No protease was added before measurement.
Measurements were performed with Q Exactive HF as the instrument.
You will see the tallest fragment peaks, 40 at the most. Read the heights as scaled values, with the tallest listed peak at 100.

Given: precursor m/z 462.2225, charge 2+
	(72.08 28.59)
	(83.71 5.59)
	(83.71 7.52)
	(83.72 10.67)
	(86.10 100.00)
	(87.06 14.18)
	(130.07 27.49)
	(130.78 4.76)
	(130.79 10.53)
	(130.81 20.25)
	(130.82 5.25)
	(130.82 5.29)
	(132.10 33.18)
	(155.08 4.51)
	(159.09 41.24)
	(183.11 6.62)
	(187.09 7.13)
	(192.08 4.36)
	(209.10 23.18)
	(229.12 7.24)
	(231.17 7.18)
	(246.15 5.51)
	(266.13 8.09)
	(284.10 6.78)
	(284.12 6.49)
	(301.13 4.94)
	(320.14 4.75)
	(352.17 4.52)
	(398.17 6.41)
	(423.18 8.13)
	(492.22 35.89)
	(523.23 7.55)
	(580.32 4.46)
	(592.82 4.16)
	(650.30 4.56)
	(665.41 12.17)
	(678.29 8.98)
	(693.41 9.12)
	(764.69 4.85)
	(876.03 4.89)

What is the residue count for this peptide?
Its length is 8 residues.

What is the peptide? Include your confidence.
{"AHGPEWNL": 0.99}

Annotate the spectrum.
86.10 imm(L/I), 87.06 imm(N), 132.10 y1, 155.08 GP internal, 159.09 imm(W), 209.10 b2, 229.12 y2-NH3, 246.15 y2, 266.13 b3, 284.12 GPE internal, 301.13 WN internal, 492.22 b5, 650.30 a6, 678.29 b6

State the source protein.
Neuroblast differentiation-associated protein AHNAK (AHNAK, Q09666), residues 619 to 626.

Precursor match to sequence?
Error in ppm: +0.8 (calculated m/z 462.2221).

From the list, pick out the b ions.
b2, b3, b5 and b6.

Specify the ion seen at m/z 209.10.
The annotation at m/z 209.10 is b2, which stands for the first 2 residues (AH), charge 1+.